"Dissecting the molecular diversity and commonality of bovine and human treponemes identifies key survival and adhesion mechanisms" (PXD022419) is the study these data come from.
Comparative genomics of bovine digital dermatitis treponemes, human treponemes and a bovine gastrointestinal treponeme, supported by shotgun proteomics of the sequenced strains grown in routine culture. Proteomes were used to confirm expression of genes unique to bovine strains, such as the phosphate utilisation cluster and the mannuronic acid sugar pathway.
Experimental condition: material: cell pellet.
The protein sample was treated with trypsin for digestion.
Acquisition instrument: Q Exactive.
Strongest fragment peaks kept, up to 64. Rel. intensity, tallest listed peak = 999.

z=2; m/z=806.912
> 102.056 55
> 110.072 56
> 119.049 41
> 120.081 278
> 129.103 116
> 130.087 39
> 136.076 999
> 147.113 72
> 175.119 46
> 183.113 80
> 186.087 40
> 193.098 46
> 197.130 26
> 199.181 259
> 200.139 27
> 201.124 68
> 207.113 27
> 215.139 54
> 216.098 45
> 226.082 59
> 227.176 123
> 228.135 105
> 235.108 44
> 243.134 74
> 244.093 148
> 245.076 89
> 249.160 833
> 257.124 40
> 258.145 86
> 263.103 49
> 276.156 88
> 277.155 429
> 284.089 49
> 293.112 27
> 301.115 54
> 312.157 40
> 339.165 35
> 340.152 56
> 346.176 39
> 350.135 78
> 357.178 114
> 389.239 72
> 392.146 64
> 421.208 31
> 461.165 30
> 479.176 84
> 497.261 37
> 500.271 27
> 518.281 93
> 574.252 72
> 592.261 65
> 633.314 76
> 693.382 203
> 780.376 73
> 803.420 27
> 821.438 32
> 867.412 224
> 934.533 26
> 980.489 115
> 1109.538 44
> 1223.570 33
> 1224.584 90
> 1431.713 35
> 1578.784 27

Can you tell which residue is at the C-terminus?
K, lysine.

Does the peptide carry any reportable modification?
No, there is none to report.

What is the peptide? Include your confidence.
YLLNELSFDEIEK, 99%

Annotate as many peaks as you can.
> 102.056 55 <E immonium>
> 110.072 56 <n/a>
> 119.049 41 <n/a>
> 120.081 278 <F immonium>
> 129.103 116 <y1-H2O>
> 130.087 39 <y1-NH3>
> 136.076 999 <Y immonium>
> 147.113 72 <y1>
> 175.119 46 <n/a>
> 183.113 80 <internal LS-H2O>
> 186.087 40 <n/a>
> 193.098 46 <n/a>
> 197.130 26 <n/a>
> 199.181 259 <internal LL-CO>
> 200.139 27 <internal LN-CO>
> 201.124 68 <internal LS>
> 207.113 27 <internal SF-CO>
> 215.139 54 <internal EL-CO>
> 216.098 45 <internal NE-CO>
> 226.082 59 <internal NE-H2O>
> 227.176 123 <internal LL>
> 228.135 105 <internal LN>
> 235.108 44 <internal SF>
> 243.134 74 <internal EL>
> 244.093 148 <internal NE>
> 245.076 89 <internal DE>
> 249.160 833 <a2>
> 257.124 40 <n/a>
> 258.145 86 <y2-H2O>
> 263.103 49 <internal FD>
> 276.156 88 <y2>
> 277.155 429 <b2>
> 284.089 49 <n/a>
> 293.112 27 <n/a>
> 301.115 54 <n/a>
> 312.157 40 <n/a>
> 339.165 35 <internal LNE-H2O>
> 340.152 56 <n/a>
> 346.176 39 <n/a>
> 350.135 78 <internal SFD>
> 357.178 114 <internal LNE>
> 389.239 72 <y3>
> 392.146 64 <internal FDE>
> 421.208 31 <n/a>
> 461.165 30 <n/a>
> 479.176 84 <internal SFDE>
> 497.261 37 <n/a>
> 500.271 27 <y4-H2O>
> 518.281 93 <y4>
> 574.252 72 <n/a>
> 592.261 65 <n/a>
> 633.314 76 <n/a>
> 693.382 203 <n/a>
> 780.376 73 <y6>
> 803.420 27 <n/a>
> 821.438 32 <n/a>
> 867.412 224 <y7>
> 934.533 26 <n/a>
> 980.489 115 <n/a>
> 1109.538 44 <y9>
> 1223.570 33 <y10>
> 1224.584 90 <b10>
> 1431.713 35 <n/a>
> 1578.784 27 <n/a>

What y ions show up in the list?
y1, y2, y3, y4, y6, y7, y9 and y10.

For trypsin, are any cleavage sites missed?
None were missed.

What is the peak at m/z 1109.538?
The peak at m/z 1109.538 comes from y9, that is, the last 9 residues (ELSFDEIEK), charge 1+.

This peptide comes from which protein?
HD domain-containing protein (HMPREF9195_01765, A0AA87NPN7, Treponema medium), residues 470 to 482.